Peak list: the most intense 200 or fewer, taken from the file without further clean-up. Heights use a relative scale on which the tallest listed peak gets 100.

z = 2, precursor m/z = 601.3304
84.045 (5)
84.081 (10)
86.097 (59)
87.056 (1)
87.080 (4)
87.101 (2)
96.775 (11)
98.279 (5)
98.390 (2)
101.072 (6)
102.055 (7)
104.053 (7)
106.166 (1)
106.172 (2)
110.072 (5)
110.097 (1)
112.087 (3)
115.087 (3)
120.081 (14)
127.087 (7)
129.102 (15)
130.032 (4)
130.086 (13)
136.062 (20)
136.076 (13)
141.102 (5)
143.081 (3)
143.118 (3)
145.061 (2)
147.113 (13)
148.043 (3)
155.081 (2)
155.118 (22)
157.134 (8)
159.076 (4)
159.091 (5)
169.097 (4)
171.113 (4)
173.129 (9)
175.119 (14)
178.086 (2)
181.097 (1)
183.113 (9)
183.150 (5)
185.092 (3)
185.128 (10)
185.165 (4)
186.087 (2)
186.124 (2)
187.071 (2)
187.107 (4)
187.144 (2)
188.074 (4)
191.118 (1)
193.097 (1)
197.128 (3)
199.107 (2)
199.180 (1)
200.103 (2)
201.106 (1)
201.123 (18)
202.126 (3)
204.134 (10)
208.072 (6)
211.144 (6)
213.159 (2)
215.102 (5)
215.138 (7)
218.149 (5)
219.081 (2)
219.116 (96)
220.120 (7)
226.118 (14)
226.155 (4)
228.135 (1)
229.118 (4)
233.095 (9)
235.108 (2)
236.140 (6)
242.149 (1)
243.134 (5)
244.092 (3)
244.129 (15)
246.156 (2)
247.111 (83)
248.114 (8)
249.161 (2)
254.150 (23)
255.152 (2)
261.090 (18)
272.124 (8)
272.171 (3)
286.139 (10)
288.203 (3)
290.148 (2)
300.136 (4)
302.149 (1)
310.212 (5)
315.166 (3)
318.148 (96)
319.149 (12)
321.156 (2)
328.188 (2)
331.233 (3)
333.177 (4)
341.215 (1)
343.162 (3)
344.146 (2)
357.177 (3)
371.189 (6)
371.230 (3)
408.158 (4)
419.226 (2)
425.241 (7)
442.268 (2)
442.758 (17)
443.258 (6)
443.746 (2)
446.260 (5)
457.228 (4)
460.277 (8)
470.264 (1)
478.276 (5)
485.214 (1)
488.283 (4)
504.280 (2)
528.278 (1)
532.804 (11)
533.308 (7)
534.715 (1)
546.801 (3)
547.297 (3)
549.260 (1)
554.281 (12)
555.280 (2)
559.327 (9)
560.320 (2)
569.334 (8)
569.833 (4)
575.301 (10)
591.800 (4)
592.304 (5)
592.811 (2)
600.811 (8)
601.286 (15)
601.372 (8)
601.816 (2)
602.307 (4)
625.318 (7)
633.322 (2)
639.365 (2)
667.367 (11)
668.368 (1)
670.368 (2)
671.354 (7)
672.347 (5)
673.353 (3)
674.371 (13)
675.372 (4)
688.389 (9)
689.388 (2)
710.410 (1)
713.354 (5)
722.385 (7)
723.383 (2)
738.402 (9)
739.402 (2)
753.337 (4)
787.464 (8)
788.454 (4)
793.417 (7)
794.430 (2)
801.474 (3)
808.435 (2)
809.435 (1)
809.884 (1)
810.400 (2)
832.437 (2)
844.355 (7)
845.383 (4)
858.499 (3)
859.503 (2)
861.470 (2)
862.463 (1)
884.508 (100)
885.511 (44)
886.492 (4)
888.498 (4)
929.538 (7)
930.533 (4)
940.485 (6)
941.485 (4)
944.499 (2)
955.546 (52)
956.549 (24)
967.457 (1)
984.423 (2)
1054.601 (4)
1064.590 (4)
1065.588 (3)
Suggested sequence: M[Oxidation]VAPIVDEIAK (99%)
Chemical formula: C53H92N12O17S | Precursor mass error: +3.2 ppm | Bonds covered: 8 of 10 | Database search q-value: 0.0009 | Order not fixed by the main ion series: M1-V2, P4-I5
Ion assignments: 147.113 y1; 218.149 y2; 331.233 y3; 460.277 y4; 575.301 y5; 674.371 y6; 884.508 y8; 442.758 y8^2+; 955.546 y9; 478.276 y9^2+; 247.111 b2; 318.148 b3; 129.102 y1-18; 130.086 y1-17; 201.123 y2-17; 442.268 y4-18; 183.113 b2-64; 254.150 b3-64; 300.136 b3-18; 219.116 a2; 569.334 precursor-64^2+; 141.102 internal AP-28; 143.118 internal VA-28; 157.134 internal IA-28; 169.097 internal AP; 171.113 internal VA; 183.150 internal PI-28; 185.128 internal IA; 185.165 internal IV-28; 187.107 internal VD-28; 211.144 internal PI; 213.159 internal IV; 215.102 internal VD; 215.138 internal EI-28; 243.134 internal EI; 310.212 internal PIV; 328.188 internal IVD; 344.146 internal VDE; 425.241 internal PIVD; 457.228 internal IVDE; 554.281 internal PIVDE; 667.367 internal PIVDEI; 84.045 imm. E-18; 84.081 imm. K-17; 86.097 imm. L/I; 102.055 imm. E; 104.053 imm. M; 87.101 imm. L/I M+1; 202.126 y2-17 M+1; 220.120 a2 M+1; 248.114 b2 M+1; 255.152 b3-64 M+1; 319.149 b3 M+1; 443.258 y8^2+ M+1; 555.280 internal PIVDE M+1; 569.833 precursor-64^2+ M+1; 668.368 internal PIVDEI M+1; 675.372 y6 M+1; 885.511 y8 M+1; 956.549 y9 M+1

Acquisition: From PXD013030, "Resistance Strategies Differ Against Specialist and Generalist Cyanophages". Protein digestion was performed with trypsin. The instrument was Q Exactive, and the fragmentation method was HCD.